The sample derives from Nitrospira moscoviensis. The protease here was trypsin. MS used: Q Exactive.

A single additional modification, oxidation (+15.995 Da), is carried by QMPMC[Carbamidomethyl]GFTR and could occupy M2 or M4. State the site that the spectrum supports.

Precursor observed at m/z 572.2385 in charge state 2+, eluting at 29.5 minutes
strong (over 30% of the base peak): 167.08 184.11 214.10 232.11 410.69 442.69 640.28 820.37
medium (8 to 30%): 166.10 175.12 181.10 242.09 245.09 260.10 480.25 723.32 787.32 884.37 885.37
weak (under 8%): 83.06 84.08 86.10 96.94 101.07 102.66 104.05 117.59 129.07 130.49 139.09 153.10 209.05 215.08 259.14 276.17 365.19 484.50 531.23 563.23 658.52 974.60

The peptide is QMPM[Oxidation]C[Carbamidomethyl]GFTR, with the modification on M4. It is M4, and not M2, that fits y7++ at 442.69, y6+ at 787.32 and y7+ at 884.37.

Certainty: 0.99
Peak labels:
101.07  a1+
104.05  immonium M
175.12  y1+
232.11  a2+
242.09  b2-H2O+
259.14  y2-NH3+
260.10  b2+
276.17  y2+
410.69  y7-CH4SO++
442.69  y7++
480.25  y4+
563.23  precursor-H2O++
640.28  y5+
723.32  y6-CH4SO+
787.32  y6+
820.37  y7-CH4SO+
884.37  y7+